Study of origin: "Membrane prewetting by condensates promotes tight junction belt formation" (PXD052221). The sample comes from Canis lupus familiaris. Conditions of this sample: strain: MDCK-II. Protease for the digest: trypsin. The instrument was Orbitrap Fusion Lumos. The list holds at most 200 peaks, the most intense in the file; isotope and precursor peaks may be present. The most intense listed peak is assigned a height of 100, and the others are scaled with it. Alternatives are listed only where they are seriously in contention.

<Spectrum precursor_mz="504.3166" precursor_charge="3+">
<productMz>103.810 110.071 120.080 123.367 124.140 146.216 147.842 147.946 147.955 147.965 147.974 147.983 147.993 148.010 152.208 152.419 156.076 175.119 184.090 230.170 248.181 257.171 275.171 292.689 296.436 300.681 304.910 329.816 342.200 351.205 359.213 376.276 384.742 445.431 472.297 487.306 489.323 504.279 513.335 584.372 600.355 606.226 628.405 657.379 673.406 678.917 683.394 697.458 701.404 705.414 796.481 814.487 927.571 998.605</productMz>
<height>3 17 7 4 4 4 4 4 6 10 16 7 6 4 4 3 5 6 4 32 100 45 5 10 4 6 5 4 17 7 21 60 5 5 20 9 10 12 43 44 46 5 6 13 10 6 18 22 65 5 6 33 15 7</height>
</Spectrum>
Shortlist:
1) [+229.1629]-EIQTLLAHK[+229.1629] (confidence 0.99)
PTMs: a TMT 6/10/11-plex tag on the N-terminus and a TMT 6/10/11-plex tag on K9 | Chemical formula: C63[13C]8H121N15[15N]2O18 | Theoretical neutral mass: 1509.9285 Da | Share of listed intensity explained: 62% | Bonds covered: 8 of 8 | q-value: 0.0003 | Residues whose order the peaks leave open: none
Peaks accounted for: 376.276 [y(1)] | 513.335 [y(2)] | 257.171 [y(2) 2+] | 584.372 [y(3)] | 292.689 [y(3) 2+] | 697.458 [y(4)] | 359.213 [b(1)] | 472.297 [b(2)] | 600.355 [b(3)] | 701.404 [b(4)] | 814.487 [b(5)] | 927.571 [b(6)] | 998.605 [b(7)] | 683.394 [b(4)-H2O] | 796.481 [b(5)-H2O] | 673.406 [a(4)] | 110.071 [imm H] | 230.170 [tag ion]